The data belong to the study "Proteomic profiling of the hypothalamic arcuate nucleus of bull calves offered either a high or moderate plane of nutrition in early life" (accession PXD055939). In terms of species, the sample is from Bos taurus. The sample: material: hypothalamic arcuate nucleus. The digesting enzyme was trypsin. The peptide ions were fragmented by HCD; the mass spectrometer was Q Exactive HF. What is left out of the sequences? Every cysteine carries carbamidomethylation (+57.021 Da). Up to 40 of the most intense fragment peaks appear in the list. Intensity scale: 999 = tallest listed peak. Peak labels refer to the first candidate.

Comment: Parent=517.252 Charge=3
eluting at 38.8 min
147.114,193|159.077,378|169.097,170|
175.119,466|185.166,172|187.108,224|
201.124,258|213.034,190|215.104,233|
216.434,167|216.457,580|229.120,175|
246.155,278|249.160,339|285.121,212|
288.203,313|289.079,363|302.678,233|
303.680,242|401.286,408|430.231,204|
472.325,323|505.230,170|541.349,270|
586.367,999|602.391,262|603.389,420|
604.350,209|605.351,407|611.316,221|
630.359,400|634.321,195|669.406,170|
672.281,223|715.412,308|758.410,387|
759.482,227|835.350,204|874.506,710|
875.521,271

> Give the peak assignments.
| m/z | ion |
|---|---|
| 175.119 | y1 |
| 288.203 | y2 |
| 401.286 | y3 |
| 472.325 | y4 |
| 586.367 | y5 |
| 715.412 | y6 |
| 672.281 | b6 |
| 835.350 | b7 |

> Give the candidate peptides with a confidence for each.
M[Oxidation]TAHTNYENAIIR [very high]